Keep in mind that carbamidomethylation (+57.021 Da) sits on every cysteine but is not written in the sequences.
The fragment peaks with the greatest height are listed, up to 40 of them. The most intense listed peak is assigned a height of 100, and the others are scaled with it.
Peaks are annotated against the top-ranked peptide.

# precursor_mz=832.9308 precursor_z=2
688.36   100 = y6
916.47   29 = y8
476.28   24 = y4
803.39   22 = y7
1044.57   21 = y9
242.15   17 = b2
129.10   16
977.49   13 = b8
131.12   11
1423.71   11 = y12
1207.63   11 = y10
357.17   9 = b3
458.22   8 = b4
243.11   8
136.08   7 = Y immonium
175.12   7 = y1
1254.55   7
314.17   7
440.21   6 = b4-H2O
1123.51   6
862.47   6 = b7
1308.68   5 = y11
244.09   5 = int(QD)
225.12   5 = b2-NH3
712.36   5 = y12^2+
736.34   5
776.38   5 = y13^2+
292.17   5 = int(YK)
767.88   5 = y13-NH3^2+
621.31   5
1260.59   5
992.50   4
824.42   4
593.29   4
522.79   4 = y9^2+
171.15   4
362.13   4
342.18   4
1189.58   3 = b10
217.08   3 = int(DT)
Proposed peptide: LQDTYKLDPDTISR (prob. 99%)
Mods: none; Elemental formula: C72H117N19O26; Calculated mass: 1663.8417 Da; Share of listed intensity explained: 78%; Bond coverage: 10 of 13; Protein match: Prolyl 4-hydroxylase subunit alpha-2 (P4ha2, Q60716); Residues the ladder does not order: P9-D10, T11-S13

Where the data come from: The sample material stems from Mus musculus. The proteins underwent trypsin digestion. Instrument: Orbitrap Exploris 480, HCD.